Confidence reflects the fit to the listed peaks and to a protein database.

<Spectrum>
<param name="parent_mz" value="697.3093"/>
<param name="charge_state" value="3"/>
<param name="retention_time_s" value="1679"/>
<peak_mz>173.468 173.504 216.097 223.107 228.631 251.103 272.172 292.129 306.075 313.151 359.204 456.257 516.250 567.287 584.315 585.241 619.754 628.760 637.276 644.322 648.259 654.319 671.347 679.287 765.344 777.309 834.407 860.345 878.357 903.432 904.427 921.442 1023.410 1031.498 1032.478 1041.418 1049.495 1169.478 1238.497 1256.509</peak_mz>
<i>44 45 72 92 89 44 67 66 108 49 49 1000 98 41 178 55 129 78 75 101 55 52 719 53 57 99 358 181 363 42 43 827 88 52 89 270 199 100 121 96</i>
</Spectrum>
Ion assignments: 216.097 is int. QS | 223.107 is int. SY-28 | 228.631 is y4^2 | 251.103 is int. SY | 272.172 is y2 | 292.129 is int. YQ | 306.075 is b3 | 313.151 is int. SQP | 359.204 is y3 | 456.257 is y4 | 516.250 is y9-18^2 | 567.287 is y5-17 | 584.315 is y5 | 585.241 is b10^2 | 619.754 is b11-18^2 | 628.760 is b11^2 | 654.319 is y6-17 | 671.347 is y6 | 777.309 is b7 | 834.407 is y7 | 860.345 is b8-18 | 878.357 is b8 | 903.432 is y8-18 | 904.427 is y8-18 iso1 | 921.442 is y8 | 1023.410 is b9-18 | 1031.498 is y9-18 | 1032.478 is y9-17 | 1041.418 is b9 | 1049.495 is y9 | 1169.478 is b10 | 1238.497 is b11-18 | 1256.509 is b11
Interpretation: SGC[+58.0055]VKDETYQSYSQPSPR, 99%
PTMs: carboxymethylation on C3 | Calculated monoisotopic mass: 2088.9058 Da | Matched intensity: 93% | Backbone bonds with an ion: 11 of 17 | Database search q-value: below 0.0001 | Stretches of unproven order: S1-C3, V4-E7, P17-R18

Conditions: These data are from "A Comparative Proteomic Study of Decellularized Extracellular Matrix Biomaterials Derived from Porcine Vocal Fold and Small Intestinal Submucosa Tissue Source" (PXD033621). Species of origin: Sus scrofa. Recorded for this sample: material: vocal fold; treatment: native (not decellularized). Digestion protease: trypsin. Source instrument: Orbitrap Fusion.